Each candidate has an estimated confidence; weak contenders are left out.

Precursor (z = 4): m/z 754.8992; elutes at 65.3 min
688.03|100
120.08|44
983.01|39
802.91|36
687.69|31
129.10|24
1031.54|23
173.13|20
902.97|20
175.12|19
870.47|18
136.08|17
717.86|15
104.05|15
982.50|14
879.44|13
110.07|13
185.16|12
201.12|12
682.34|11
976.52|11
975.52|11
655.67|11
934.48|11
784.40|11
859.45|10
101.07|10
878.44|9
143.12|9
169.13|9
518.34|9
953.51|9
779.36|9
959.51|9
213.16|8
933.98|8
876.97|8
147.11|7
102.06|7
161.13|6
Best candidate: LAPVGVSAAMAMLSLGLAGDTHQEVHTALR
Conf.: 0.90
PTMs: none
Chemical formula: C130H218N38O40S2
Error: +1.4 ppm
Intensity explained: 28%
Bond coverage: 9 of 29
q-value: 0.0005
Measured neutral mass: 3015.568 Da
Stretches of unproven order: L1-V4, G5-M12, G16-L17, G19-H22, Q23-L29
Identified fragments:
688.03|100 "unassigned"
120.08|44 "unassigned"
983.01|39 "unassigned"
802.91|36 "y15^2"
687.69|31 "unassigned"
129.10|24 "unassigned"
1031.54|23 "unassigned"
173.13|20 "unassigned"
902.97|20 "y17^2"
175.12|19 "y1"
870.47|18 "unassigned"
136.08|17 "unassigned"
717.86|15 "y13^2"
104.05|15 "immonium M"
982.50|14 "unassigned"
879.44|13 "y26^3"
110.07|13 "immonium H"
185.16|12 "unassigned"
201.12|12 "unassigned"
682.34|11 "y12^2"
976.52|11 "unassigned"
975.52|11 "unassigned"
655.67|11 "unassigned"
934.48|11 "unassigned"
784.40|11 "unassigned"
859.45|10 "y16^2"
101.07|10 "immonium Q"
878.44|9 "unassigned"
143.12|9 "unassigned"
169.13|9 "unassigned"
518.34|9 "unassigned"
953.51|9 "y8"
779.36|9 "unassigned"
959.51|9 "y18^2"
213.16|8 "unassigned"
933.98|8 "unassigned"
876.97|8 "unassigned"
147.11|7 "unassigned"
102.06|7 "immonium E"
161.13|6 "unassigned"

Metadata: The proteins underwent trypsin digestion. Spectra from Q Exactive HF-X.